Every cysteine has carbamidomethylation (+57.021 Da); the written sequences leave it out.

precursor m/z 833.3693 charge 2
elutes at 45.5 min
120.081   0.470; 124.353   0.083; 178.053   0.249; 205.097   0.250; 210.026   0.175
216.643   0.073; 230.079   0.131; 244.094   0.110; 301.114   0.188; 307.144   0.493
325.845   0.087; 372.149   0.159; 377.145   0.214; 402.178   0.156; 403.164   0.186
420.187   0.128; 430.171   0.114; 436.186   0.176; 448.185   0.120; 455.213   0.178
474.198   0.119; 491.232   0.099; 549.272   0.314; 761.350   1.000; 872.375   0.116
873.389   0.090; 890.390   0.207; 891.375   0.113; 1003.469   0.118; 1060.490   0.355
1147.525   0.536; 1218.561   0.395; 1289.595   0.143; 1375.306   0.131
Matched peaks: 307.14 is y2 +CK | 436.19 is y3 +E | 549.27 is y4 +L | 761.35 is y6 +PD | 890.39 is y7 +E | 1003.47 is y8 +L | 1060.49 is y9 +G | 1147.53 is y10 +S | 1218.56 is y11 +A | 1289.60 is y12 +A | 205.10 is b2 +FG | 377.15 is b4 +GD | 448.19 is b5 +A | 872.38 is y7-H2O | 430.17 is b5-H2O | 420.19 is a5 | 244.09 is GDA internal | 301.11 is GGDA internal | 403.16 is LEC internal | 455.21 is LEPD internal | 120.08 is Imm-F
Call: FGGDAASGLEPDLECK
Confidence: 0.90
Mods: only the fixed ones
Mass error: -6.7 ppm
Share of listed intensity explained: 78%
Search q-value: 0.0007
Order not shown by the fragments: F1-G2, G3-D4, P11-D12, C15-K16

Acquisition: The protein sample was treated with trypsin for digestion. Instrument and fragmentation method: Q Exactive, HCD.